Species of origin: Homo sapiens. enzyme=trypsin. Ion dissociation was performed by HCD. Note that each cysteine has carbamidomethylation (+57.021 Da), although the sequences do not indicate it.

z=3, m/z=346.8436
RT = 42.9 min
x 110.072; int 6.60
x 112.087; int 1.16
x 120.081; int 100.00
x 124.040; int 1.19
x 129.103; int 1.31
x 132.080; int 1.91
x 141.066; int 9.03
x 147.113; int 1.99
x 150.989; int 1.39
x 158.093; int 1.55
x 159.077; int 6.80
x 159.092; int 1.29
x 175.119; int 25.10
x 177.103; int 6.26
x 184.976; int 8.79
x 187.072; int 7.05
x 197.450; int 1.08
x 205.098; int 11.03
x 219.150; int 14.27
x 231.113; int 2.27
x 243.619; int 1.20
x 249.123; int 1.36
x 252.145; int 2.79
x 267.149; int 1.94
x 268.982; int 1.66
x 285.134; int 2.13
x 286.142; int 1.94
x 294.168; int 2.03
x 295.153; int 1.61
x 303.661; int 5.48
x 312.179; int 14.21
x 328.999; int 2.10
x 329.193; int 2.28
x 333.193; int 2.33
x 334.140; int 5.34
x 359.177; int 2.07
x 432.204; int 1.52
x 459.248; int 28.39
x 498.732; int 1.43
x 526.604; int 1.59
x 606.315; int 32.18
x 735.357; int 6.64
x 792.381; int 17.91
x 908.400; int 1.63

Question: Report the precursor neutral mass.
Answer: Evaluating 3 × (m/z − 1.00728) gives 1037.509 Da.

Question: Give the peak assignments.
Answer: {"175.119": "y1", "312.179": "y2", "459.248": "y3", "606.315": "y4", "303.661": "y4++", "735.357": "y5", "792.381": "y6", "158.093": "y1-NH3", "294.168": "y2-H2O", "295.153": "y2-NH3", "359.177": "y5-H2O++", "219.150": "a2", "159.077": "internal GE-CO", "177.103": "internal FG-CO", "187.072": "internal GE", "205.098": "internal FG", "285.134": "internal FH", "334.140": "internal FGE", "432.204": "internal FFH", "110.072": "imm(H)", "112.087": "imm(R-NH3)", "120.081": "imm(F)"}

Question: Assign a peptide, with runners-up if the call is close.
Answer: VFGEFFHR, 0.99

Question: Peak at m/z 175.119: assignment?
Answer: The identity of the m/z 175.119 peak is y1: the last residue (R), charge 1+.

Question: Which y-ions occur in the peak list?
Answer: y1, y2, y3, y4, y5 and y6.

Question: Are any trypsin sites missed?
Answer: No missed sites.

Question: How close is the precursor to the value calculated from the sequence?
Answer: Computed m/z 346.8434, giving +0.6 ppm error.